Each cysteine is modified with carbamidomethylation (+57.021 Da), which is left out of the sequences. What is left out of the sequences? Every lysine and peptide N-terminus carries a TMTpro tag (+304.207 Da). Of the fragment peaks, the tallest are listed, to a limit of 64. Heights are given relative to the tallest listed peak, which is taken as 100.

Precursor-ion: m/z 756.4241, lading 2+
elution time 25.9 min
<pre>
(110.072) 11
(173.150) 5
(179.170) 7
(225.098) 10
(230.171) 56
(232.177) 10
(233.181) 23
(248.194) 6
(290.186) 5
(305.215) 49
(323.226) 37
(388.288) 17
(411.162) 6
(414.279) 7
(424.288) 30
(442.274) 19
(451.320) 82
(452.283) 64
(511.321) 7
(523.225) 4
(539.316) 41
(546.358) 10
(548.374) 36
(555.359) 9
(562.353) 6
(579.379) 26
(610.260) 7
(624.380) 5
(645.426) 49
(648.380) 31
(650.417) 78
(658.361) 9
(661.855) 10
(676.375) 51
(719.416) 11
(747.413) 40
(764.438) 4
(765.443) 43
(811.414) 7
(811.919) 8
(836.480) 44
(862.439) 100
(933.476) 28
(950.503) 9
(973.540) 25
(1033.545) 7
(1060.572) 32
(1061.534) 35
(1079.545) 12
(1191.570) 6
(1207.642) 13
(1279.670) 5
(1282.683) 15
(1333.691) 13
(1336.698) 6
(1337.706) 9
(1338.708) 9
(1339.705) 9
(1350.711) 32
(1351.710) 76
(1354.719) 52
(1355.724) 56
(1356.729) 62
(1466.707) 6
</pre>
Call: FSHADAQK
Certainty: 0.90
Modifications: only the fixed ones
Theoretical neutral mass: 1510.8389 Da
Protein's organism: Homo sapiens
Precursor neutral mass: 1510.834 Da
Ions assigned:
<pre>
(110.072) 11 H immonium
(173.150) 5 none
(179.170) 7 none
(225.098) 10 int(SH)
(230.171) 56 none
(232.177) 10 none
(233.181) 23 none
(248.194) 6 none
(290.186) 5 none
(305.215) 49 tag ion
(323.226) 37 none
(388.288) 17 none
(411.162) 6 int(SHAD)
(414.279) 7 none
(424.288) 30 a1
(442.274) 19 none
(451.320) 82 y1
(452.283) 64 b1
(511.321) 7 a2
(523.225) 4 none
(539.316) 41 b2
(546.358) 10 none
(548.374) 36 none
(555.359) 9 none
(562.353) 6 y2-17
(579.379) 26 y2
(610.260) 7 none
(624.380) 5 none
(645.426) 49 none
(648.380) 31 a3
(650.417) 78 y3
(658.361) 9 b3-18
(661.855) 10 none
(676.375) 51 b3
(719.416) 11 a4
(747.413) 40 b4
(764.438) 4 none
(765.443) 43 y4
(811.414) 7 none
(811.919) 8 none
(836.480) 44 y5
(862.439) 100 b5
(933.476) 28 b6
(950.503) 9 none
(973.540) 25 y6
(1033.545) 7 a7
(1060.572) 32 y7
(1061.534) 35 b7
(1079.545) 12 none
(1191.570) 6 none
(1207.642) 13 none
(1279.670) 5 none
(1282.683) 15 none
(1333.691) 13 none
(1336.698) 6 none
(1337.706) 9 none
(1338.708) 9 none
(1339.705) 9 none
(1350.711) 32 none
(1351.710) 76 none
(1354.719) 52 none
(1355.724) 56 none
(1356.729) 62 none
(1466.707) 6 none
</pre>

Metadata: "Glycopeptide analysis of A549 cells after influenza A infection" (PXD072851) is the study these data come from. Recorded for this sample: organism: Homo sapiens; influenza A virus; strain: A549; material: cells; fraction: F14. Proteolysis was carried out with trypsin. The fragments were produced by HCD.